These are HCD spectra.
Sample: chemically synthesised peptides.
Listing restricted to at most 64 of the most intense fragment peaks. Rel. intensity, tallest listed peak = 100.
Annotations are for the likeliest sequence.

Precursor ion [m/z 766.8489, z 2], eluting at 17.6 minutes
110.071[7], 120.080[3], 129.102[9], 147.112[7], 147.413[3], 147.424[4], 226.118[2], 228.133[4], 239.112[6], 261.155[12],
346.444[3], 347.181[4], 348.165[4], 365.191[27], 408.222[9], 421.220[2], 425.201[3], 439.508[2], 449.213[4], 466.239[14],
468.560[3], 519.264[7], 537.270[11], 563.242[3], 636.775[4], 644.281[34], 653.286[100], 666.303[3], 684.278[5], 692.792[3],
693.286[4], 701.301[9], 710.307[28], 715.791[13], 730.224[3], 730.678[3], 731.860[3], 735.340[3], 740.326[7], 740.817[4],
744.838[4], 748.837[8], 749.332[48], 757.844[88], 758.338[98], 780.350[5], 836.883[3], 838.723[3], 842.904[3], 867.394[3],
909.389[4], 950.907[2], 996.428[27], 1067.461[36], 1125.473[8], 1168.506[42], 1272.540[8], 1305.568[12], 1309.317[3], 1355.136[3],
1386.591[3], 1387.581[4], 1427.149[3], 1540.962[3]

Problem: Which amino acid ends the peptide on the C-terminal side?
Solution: Lysine, symbol K.

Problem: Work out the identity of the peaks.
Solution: 147.112 is y_1 +K, 261.155 is y_2 +N, 408.222 is y_3 +F, 666.303 is y_5 +EE, 780.350 is y_6 +N, 909.389 is y_7 +E, 1067.461 is y_9 +AS, 1168.506 is y_10 +T, 1305.568 is y_11 +H, 653.286 is y_11 2+, 710.307 is y_12 2+ +N, 228.133 is b_2 +IN, 365.191 is b_3 +H, 466.239 is b_4 +T, 537.270 is b_5 +A, 867.394 is b_8 +SEN, 996.428 is b_9 +E, 1125.473 is b_10 +E, 563.242 is b_10 2+, 1272.540 is b_11 +F, 636.775 is b_11 2+, 1386.591 is b_12 +N, 129.102 is y_1-H2O, 644.281 is y_11-H2O 2+, 701.301 is y_12-H2O 2+, 347.181 is b_3-H2O, 348.165 is b_3-NH3, 449.213 is b_4-NH3, 519.264 is b_5-H2O, 735.340 is b_7-H2O, 757.844 is precursor-H2O 2+, 758.338 is precursor-NH3 2+, 239.112 is int. HT, 110.071 is imm H, 120.080 is imm F

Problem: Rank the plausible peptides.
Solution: {"INHTASENEEFNK": 0.99}

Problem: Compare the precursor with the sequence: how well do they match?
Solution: The calculated value is m/z 766.8524, and the resulting error is -4.6 ppm.

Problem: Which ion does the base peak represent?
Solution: m/z 653.286 = y_11 2+; the last 11 residues (HTASENEEFNK), charge 2+.

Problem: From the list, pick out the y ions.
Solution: y1, y2, y3, y5, y6, y7, y9, y10, y11 and y12.

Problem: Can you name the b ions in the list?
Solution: b2, b3, b4, b5, b8, b9, b10, b11 and b12.